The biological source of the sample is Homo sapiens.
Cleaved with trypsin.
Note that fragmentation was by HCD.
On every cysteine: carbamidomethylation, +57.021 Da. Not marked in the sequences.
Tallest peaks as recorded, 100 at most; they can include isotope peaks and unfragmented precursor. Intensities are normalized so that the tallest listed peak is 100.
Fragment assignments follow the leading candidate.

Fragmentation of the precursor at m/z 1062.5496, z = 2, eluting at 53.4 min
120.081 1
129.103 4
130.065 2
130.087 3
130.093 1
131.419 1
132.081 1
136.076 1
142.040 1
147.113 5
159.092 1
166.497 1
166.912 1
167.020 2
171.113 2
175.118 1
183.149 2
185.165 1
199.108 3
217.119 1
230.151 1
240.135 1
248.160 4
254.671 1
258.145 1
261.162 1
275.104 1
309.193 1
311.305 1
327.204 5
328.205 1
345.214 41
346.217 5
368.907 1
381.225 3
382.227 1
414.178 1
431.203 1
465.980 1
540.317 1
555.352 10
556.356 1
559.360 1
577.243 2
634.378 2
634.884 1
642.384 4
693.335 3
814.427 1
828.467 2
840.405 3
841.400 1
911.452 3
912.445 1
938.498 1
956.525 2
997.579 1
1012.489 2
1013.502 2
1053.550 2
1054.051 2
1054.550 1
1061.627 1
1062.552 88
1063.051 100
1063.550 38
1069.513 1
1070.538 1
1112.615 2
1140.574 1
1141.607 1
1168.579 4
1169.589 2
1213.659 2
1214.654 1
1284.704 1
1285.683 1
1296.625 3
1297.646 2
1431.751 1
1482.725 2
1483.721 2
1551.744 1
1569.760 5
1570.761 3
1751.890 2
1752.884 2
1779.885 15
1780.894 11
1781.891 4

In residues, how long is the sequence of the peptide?
It has 18 residues.

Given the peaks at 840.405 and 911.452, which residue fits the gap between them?
The gap equals 71.047 and corresponds to alanine (A), which has a residue mass of 71.037.

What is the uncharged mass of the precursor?
The expression (m/z − 1.00728) × 2 evaluates to 2123.085 Da.

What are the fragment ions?
y(1) +K: 147.113
y(2) +T: 248.160
y(3) +P: 345.214
y(5) +PI: 555.352
y(6) +S: 642.384
y(7) +W: 828.467
y(8) +Q: 956.525
y(10) +GV: 1112.615
y(11) +T: 1213.659
y(12) +A: 1284.704
y(13) +F: 1431.751
b(2) +[-17.0265]-QY: 275.104
b(3) +R: 431.203
b(5) +YV: 693.335
b(6) +F: 840.405
b(7) +A: 911.452
b(8) +T: 1012.489
b(9) +G: 1069.513
b(10) +V: 1168.579
b(11) +Q: 1296.625
b(12) +W: 1482.725
b(13) +S: 1569.760
b(15) +PI: 1779.885
y(1)-H2O: 129.103
y(1)-NH3: 130.087
y(2)-H2O: 230.151
y(3)-H2O: 327.204
y(8)-H2O: 938.498
b(3)-NH3: 414.178
b(4)-NH3: 577.243
b(13)-H2O: 1551.744
a(15): 1751.890
p-H2O²⁺: 1053.550
p²⁺: 1062.552
int PT-CO: 171.113
int PT: 199.108
int TGV-H2O: 240.135
int TGV: 258.145
immonium F: 120.081
immonium Y: 136.076
immonium W: 159.092
y(3)-H2O+i: 328.205
y(3)+i: 346.217
y(5)+i: 556.356
p-H2O²⁺+i: 1054.051
p-H2O²⁺+2i: 1054.550
p²⁺+i: 1063.051
p²⁺+2i: 1063.550
b(10)+i: 1169.589
y(11)+i: 1214.654
b(12)+i: 1483.721
b(13)+i: 1570.761
a(15)+i: 1752.884
b(15)+i: 1780.894
b(15)+2i: 1781.891

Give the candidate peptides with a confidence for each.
{"[-17.0265]-QYRYVFATGVQWSPIPTK": "firm, 99%"}

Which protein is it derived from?
Beta,beta-carotene 15,15'-dioxygenase (BCO1, Q9HAY6), residues 417 to 434.

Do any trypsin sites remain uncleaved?
Yes, 1; the enzyme did not cut after R3.

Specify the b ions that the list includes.
b2, b3, b5, b6, b7, b8, b9, b10, b11, b12, b13 and b15.